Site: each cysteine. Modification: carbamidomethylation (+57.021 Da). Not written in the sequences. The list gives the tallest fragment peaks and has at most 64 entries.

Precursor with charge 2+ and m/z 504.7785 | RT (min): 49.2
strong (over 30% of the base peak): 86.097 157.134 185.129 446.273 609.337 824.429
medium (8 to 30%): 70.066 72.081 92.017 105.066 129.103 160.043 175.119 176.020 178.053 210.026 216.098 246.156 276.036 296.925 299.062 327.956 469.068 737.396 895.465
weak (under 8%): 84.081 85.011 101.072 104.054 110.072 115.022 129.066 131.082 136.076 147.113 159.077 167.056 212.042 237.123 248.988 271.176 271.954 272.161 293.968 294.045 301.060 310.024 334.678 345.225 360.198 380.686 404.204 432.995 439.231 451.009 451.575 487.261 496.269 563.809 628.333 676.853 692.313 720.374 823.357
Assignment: LASQYTVAR
Certainty: 0.99
PTMs: none | Elemental formula: C44H73N13O14 | Matched intensity: 64% | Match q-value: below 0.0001 | Residues whose order the peaks leave open: none
Explained peaks: 72.08 = imm. V | 86.10 = imm. L/I | 101.07 = imm. Q | 131.08 = internal-AS-CO | 136.08 = imm. Y | 157.13 = a2 | 159.08 = internal-AS | 175.12 = y1 | 185.13 = b2 | 216.10 = internal-SQ | 246.16 = y2 | 272.16 = b3 | 345.23 = y3 | 360.20 = y6-H2O^2+ | 404.20 = y7-NH3^2+ | 439.23 = y8-H2O^2+ | 446.27 = y4 | 496.27 = precursor-NH3^2+ | 609.34 = y5 | 720.37 = y6-NH3 | 737.40 = y6 | 824.43 = y7 | 895.47 = y8

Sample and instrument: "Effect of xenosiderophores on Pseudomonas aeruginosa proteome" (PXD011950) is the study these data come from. Sampled organism(s): Pseudomonas aeruginosa PAO1. Sample conditions: strain: PAO1; material: cell lysate; medium: iron-starvation medium. The sample was digested using trypsin. Instrument of acquisition: Q Exactive.